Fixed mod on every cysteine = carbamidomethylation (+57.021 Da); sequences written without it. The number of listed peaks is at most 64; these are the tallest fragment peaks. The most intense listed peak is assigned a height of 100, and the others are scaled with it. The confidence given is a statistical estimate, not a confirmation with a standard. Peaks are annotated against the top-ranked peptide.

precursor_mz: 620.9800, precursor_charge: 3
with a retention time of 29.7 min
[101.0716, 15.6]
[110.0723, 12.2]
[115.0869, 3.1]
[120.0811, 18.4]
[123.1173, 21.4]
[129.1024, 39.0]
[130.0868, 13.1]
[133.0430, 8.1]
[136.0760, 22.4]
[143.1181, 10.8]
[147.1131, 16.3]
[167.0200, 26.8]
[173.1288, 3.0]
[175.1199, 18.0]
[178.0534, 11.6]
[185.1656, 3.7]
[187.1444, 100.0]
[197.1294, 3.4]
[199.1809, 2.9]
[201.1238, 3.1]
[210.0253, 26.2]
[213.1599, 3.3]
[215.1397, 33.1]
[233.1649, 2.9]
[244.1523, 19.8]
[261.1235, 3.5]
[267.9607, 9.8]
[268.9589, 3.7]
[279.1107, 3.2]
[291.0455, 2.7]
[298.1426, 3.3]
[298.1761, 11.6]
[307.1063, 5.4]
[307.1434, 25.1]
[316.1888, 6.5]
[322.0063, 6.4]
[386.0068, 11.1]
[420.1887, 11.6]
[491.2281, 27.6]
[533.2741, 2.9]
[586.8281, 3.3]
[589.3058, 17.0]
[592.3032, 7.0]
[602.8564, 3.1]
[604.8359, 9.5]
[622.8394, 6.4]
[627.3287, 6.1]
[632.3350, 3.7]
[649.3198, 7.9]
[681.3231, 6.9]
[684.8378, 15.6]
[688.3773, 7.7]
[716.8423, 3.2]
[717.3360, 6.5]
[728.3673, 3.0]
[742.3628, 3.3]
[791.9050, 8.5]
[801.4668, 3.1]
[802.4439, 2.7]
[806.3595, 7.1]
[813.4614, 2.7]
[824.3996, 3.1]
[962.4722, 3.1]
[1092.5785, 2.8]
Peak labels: y1-H2O at 129.1024 | y1-NH3 at 130.0868 | immonium C(cam) at 133.0430 | y1 at 147.1131 | a2 at 187.1444 | b2-H2O at 197.1294 | b2 at 215.1397 | b3-H2O at 298.1761 | y2 at 307.1434 | b3 at 316.1888 | y4 at 491.2281 | y12-CH4SO²⁺ at 649.3198 | y12²⁺ at 681.3231 | y13-CH4SO²⁺ at 684.8378 | y13²⁺ at 716.8423 | y7-CH4SO at 742.3628 | y7 at 806.3595
Best candidate: TLTLANGDRIPM[Oxidation]APSCK - 99%
Modified residues: oxidation on M12
Calculated mass: 1859.9234 Da
Precursor mass error: -2.8 ppm
Source protein: Dynein axonemal heavy chain 8 (DNAH8, Q96JB1)
Protein positions: 2224-2240
Neutral mass: 1859.918 Da
Residues the ladder does not order: T1-L2, N6-I10, P11-A13, P14-S15

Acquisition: The material is from Homo sapiens. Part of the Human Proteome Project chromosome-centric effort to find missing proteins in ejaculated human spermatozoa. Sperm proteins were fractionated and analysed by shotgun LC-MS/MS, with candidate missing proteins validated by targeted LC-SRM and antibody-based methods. Digest: trypsin. Fragmentation used: HCD.